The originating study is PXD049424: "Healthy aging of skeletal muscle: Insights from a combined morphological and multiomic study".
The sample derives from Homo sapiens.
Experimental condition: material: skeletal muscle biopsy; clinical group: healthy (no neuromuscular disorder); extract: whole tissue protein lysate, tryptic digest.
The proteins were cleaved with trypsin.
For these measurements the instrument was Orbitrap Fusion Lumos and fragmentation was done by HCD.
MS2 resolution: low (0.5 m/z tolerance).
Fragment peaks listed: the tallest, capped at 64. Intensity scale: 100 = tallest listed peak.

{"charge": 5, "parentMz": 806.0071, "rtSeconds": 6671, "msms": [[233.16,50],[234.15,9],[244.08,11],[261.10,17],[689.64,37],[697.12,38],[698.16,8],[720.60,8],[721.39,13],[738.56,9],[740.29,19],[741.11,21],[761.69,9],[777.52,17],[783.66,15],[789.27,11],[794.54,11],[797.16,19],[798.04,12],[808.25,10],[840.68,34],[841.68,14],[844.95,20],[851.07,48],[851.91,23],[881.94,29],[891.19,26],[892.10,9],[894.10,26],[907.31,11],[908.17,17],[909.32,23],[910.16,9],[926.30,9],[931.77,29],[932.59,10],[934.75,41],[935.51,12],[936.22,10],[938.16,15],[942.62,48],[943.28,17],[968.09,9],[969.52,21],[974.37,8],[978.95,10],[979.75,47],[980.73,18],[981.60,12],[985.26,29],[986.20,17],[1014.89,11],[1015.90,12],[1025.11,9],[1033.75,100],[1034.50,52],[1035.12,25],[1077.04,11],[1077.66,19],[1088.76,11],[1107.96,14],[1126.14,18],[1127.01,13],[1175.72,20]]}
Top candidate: LFDQFFGEHLLESDLFPTSTSLSPFYLRPPSFLR, carrying a sodium ion in place of a proton (+21.982 Da) at an undetermined site
Conf.: fairly high, 90%
Protein: Alpha-crystallin B chain (CRYAB, P02511)
Annotation: {"233.16": "a2", "261.10": "b2", "689.64": "y18(3+)", "697.12": "y11(2+)", "738.56": "y19(3+)", "797.16": "y13(2+)", "840.68": "y14(2+)", "851.07": "b14(2+)", "891.19": "y15(2+)", "894.10": "y23(3+)", "931.77": "y24(3+)", "934.75": "y16(2+)", "969.52": "y25(3+)", "985.26": "y17(2+)", "1033.75": "y18(2+)", "1077.04": "y28(3+)", "1126.14": "y29(3+)"}